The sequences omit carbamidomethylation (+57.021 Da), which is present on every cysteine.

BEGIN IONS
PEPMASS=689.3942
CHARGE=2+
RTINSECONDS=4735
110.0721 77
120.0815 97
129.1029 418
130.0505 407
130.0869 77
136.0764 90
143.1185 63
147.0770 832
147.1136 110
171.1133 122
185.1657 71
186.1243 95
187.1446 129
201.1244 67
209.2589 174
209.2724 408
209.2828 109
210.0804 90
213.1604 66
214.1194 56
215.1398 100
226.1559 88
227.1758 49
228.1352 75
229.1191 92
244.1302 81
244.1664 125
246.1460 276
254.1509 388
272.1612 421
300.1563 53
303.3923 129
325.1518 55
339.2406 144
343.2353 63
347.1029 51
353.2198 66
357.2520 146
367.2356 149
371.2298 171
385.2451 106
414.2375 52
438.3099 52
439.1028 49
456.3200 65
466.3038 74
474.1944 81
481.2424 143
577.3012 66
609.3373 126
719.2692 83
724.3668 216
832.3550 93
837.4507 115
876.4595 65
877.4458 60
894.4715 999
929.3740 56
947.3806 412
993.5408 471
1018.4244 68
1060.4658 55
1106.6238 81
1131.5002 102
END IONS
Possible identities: {"IGTLVGIDKYGNK": "99%"}
Molecular formula: C62H104N16O19
Matched intensity: 54%
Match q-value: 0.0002
Precursor neutral mass: 1376.774 Da
Peak identities:
ion	m/z
y1-H2O+	129.1029
y1-NH3+	130.0869
imm Y	136.0764
a2+	143.1185
y1+	147.1136
b2+	171.1133
LV-CO internal	185.1657
TL-CO internal	187.1446
ID-CO internal	201.1244
LV internal	213.1604
TL internal	215.1398
ID internal	229.1191
y2-NH3+	244.1302
a3+	244.1664
b3-H2O+	254.1509
b3+	272.1612
a4+	357.2520
b4-H2O+	367.2356
GTLV internal	371.2298
b4+	385.2451
GIDK internal	414.2375
b5-H2O+	466.3038
y4+	481.2424
y5+	609.3373
y6+	724.3668
y7+	837.4507
y8-H2O+	876.4595
y8-NH3+	877.4458
y8+	894.4715
y9+	993.5408
y10+	1106.6238

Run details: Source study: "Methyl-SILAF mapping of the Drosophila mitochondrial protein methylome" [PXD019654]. The material is from Drosophila melanogaster. The peptides come from proteins digested with trypsin. How were the ions fragmented? By HCD.